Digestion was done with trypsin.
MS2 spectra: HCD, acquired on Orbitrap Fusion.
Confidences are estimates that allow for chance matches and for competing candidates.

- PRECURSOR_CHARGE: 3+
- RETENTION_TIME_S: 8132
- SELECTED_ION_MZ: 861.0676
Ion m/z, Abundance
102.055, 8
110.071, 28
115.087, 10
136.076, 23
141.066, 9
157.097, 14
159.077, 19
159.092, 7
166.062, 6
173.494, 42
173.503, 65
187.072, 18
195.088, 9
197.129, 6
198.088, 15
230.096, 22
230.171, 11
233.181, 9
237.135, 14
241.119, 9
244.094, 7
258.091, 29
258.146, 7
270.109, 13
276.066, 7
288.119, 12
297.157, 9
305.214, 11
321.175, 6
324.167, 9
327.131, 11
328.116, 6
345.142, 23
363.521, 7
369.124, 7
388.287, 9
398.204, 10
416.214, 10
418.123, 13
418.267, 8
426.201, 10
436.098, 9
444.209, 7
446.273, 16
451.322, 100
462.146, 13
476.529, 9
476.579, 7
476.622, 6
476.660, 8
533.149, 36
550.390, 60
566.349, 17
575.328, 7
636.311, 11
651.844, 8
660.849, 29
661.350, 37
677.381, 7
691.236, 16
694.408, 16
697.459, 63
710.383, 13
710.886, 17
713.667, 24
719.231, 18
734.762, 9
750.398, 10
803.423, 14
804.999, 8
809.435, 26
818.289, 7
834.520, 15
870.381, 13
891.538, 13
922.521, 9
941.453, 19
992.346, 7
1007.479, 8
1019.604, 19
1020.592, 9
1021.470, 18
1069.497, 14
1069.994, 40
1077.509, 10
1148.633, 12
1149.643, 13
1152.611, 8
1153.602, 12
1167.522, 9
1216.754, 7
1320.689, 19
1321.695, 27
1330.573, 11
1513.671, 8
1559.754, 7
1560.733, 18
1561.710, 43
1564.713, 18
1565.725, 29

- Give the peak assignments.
  451.322 → y1 +K(+304.21)
550.390 → y2 +V
697.459 → y3 +F
834.520 → y4 +H
891.538 → y5 +G
446.273 → y5++
1019.604 → y7 +GA
1148.633 → y8 +E
1320.689 → y10 +GD
660.849 → y10++
710.383 → y11++ +V
803.423 → y12++ +W
1069.497 → y16++
157.097 → b2 +VG
258.146 → b3 +T
444.209 → b5 +GE
651.844 → y10-H2O++
297.157 → b4-H2O
426.201 → b5-H2O
416.214 → a5
270.109 → internal TGE-H2O
288.119 → internal TGE
345.142 → internal GTGE
418.123 → internal PC(+57.02)C(+57.02)
436.098 → internal C(+57.02)C(+57.02)D
462.146 → internal C(+57.02)DW
533.149 → internal PC(+57.02)C(+57.02)D
719.231 → internal PC(+57.02)C(+57.02)DW
102.055 → E immonium
110.071 → H immonium
159.092 → W immonium
305.214 → whole tag
661.350 → y10++ 13C
710.886 → y11++ 13C
1149.643 → y8 13C
1321.695 → y10 13C

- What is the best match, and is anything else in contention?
  VGTGEPC(+57.02)C(+57.02)DWVGDEGAGHFVK(+304.21)
Probability correct: 0.99
Not ruled out: none found

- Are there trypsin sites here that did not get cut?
  No missed cleavages.